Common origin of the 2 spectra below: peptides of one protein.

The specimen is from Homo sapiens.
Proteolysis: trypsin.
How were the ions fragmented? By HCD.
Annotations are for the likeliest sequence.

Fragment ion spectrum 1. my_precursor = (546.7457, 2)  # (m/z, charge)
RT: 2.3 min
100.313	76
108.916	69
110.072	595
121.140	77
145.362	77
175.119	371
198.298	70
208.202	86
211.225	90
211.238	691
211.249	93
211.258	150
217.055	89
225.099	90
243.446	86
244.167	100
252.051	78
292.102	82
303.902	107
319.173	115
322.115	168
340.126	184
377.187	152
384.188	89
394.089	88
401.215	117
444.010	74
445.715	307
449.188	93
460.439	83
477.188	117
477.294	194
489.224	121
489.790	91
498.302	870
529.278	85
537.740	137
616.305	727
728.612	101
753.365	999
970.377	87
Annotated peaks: H immonium at 110.072, y1 at 175.119, int(SH) at 225.099, b3-H2O at 322.115, b3 at 340.126, y6^2 at 377.187, y3-NH3 at 384.188, y3 at 401.215, y7^2 at 445.715, a4 at 449.188, b4 at 477.188, y4 at 529.278, precursor-H2O^2 at 537.740, y5 at 616.305, y6 at 753.365
Candidates:
1) DSHHSQPER | confident

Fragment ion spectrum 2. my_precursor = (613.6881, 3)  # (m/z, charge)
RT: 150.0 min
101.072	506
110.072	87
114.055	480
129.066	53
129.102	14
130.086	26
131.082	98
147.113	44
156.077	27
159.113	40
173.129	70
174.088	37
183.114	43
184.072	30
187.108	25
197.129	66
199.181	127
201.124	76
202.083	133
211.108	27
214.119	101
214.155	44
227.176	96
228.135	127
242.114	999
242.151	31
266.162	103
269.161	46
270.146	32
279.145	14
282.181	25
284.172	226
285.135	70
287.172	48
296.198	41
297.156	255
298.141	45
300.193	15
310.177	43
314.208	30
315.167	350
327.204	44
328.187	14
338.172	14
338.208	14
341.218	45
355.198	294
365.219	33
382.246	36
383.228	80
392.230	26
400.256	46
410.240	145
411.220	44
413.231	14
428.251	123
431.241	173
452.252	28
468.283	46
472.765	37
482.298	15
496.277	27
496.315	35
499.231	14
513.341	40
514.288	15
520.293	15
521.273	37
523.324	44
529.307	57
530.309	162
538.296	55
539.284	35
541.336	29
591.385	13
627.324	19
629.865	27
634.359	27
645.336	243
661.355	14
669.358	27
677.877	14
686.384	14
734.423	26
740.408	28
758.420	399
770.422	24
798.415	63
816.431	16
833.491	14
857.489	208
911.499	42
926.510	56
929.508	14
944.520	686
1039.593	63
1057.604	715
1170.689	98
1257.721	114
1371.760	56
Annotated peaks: Q immonium at 101.072, H immonium at 110.072, b1 at 114.055, y1-H2O at 129.102, y1-NH3 at 130.086, y1 at 147.113, int(SV-CO) at 159.113, int(SI-CO) at 173.129, int(NS-CO) at 174.088, int(SI-H2O) at 183.114, int(NS-H2O) at 184.072, int(SV) at 187.108, int(LL-CO) at 199.181, int(SI) at 201.124, int(NS) at 202.083, a2 at 214.119, int(QL-CO) at 214.155, int(LL) at 227.176, int(LN) at 228.135, b2 at 242.114, int(QL) at 242.151, y2-H2O at 266.162, int(LSV-H2O) at 282.181, y2 at 284.172, int(FH) at 285.135, int(SIL-H2O) at 296.198, int(LNS-H2O) at 297.156, int(LSV) at 300.193, int(SIL) at 314.208, int(LNS) at 315.167, a3 at 327.204, int(VID) at 328.187, b3-NH3 at 338.172, int(LLN) at 341.218, b3 at 355.198, y3-H2O at 413.231, int(LLNS) at 428.251, y3 at 431.241, b4 at 468.283, y8^2 at 472.765, int(DVFH) at 499.231, y9^2 at 529.307, y4 at 530.309, y5-H2O at 627.324, y5 at 645.336, b6 at 669.358, y12-NH3^2 at 677.877, y12^2 at 686.384, y6-H2O at 740.408, y6 at 758.420, y7 at 857.489, y8-H2O at 926.510, y8 at 944.520, y9-H2O at 1039.593, y9 at 1057.604, y10 at 1170.689, y11 at 1257.721, y12 at 1371.760
Candidates:
1) (+42.01)-AQLLNSILSVIDVFHK | confident

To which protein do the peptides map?
Repetin (RPTN, Q6XPR3).

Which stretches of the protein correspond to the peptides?
AQLLNSILSVIDVFHK (2-17), DSHHSQPER (167-175).

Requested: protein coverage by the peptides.
Coverage: 25 of 784 residues, 3%.